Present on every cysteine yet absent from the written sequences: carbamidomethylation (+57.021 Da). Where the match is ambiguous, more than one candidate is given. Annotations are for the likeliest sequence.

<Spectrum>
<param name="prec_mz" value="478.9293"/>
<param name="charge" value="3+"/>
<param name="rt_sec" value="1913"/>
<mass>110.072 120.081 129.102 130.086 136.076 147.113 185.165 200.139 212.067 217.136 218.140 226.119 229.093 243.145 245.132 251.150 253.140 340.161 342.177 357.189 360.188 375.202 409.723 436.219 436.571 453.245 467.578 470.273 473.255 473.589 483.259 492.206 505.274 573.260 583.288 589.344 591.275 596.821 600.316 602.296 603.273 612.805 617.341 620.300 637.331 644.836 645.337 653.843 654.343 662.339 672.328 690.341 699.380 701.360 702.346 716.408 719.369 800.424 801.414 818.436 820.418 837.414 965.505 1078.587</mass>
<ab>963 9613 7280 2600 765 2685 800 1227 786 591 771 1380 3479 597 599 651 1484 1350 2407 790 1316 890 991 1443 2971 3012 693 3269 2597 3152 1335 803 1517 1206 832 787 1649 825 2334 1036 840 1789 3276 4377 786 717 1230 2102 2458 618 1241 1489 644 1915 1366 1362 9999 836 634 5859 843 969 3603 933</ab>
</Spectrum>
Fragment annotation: y1 +K 147.113 | y4 +RSD 505.274 | y4++ 253.140 | y5 +D 620.300 | y6 +V 719.369 | y6++ 360.188 | y7 +V 818.436 | y7++ 409.723 | y8 +F 965.505 | y8++ 483.259 | y9 +L 1078.587 | y10++ +N 596.821 | y11++ +N 653.843 | b2 +KN 243.145 | b3 +N 357.189 | b4 +L 470.273 | b5 +F 617.341 | b6 +V 716.408 | b11++ 644.836 | y1-H2O 129.102 | y1-NH3 130.086 | y5-NH3 603.273 | y6-H2O 701.360 | y6-NH3 702.346 | y7-H2O 800.424 | y7-NH3 801.414 | b2-NH3 226.119 | b3-NH3 340.161 | b4-NH3 453.245 | b5-NH3 600.316 | b6-NH3 699.380 | a5 589.344 | parent-NH3+++ 473.255 | NN internal 229.093 | NNL internal 342.177 | NLF internal 375.202 | Imm-F 120.081 | parent-NH3+++ M+1 473.589 | y11++ M+1 654.343
Potential peptides: {"KNNLFVVDRSDK": "99%"}
Formula: C62H103N19O20
Calculated mass: 1433.7627 Da
Matched intensity: 78%
Bond coverage: 9 of 11
Source protein: AT-rich interactive domain-containing protein 1B (ARID1B, Q8NFD5)
Location: 1864-1875
Precursor neutral mass: 1433.766 Da
Order not shown by the fragments: R9-D11

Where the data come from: In terms of species, the sample is from Homo sapiens. Sample details: strain: U2OS; treatment: hydroxyurea; time: 2 h; extract: His10-SUMO-2 conjugate purification (denaturing). Proteins were subjected to digestion with trypsin. MS/MS fragmentation: HCD.